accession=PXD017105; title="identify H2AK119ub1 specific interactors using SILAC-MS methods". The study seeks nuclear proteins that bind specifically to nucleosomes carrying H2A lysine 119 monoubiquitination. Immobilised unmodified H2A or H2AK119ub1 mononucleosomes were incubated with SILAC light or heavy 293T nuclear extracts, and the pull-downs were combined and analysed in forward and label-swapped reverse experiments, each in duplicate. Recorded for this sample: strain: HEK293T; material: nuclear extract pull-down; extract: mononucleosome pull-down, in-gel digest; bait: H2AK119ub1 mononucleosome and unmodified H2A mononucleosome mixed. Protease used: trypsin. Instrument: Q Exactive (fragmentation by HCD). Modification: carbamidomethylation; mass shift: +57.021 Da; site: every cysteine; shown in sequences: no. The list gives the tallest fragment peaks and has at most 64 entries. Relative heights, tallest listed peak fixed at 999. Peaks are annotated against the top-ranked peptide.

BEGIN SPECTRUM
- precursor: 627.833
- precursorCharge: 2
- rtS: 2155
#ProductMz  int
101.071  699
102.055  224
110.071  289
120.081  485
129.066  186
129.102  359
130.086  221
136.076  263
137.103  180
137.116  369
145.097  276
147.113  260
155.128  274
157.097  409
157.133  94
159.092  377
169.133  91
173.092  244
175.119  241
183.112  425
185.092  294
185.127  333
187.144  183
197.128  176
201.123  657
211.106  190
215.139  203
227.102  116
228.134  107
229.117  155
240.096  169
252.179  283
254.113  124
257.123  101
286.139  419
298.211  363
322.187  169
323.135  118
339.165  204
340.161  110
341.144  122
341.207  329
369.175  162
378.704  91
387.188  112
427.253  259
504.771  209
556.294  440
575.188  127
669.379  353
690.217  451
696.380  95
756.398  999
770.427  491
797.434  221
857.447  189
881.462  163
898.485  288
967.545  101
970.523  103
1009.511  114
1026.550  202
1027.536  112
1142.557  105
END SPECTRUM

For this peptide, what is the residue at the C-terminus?
Arginine, R.

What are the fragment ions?
| m/z | ion |
|---|---|
| 101.071 | Q immonium |
| 102.055 | a1 |
| 185.127 | y1 |
| 201.123 | a2 |
| 211.106 | b2-H2O |
| 229.117 | b2 |
| 298.211 | y2 |
| 339.165 | b3-H2O |
| 427.253 | y3 |
| 504.771 | y8-H2O++ |
| 556.294 | y4 |
| 669.379 | y5 |
| 770.427 | y6 |
| 881.462 | y7-NH3 |
| 898.485 | y7 |
| 1009.511 | y8-NH3 |
| 1026.550 | y8 |

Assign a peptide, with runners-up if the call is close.
EVQQTLEELR(+10)
ID confidence: secure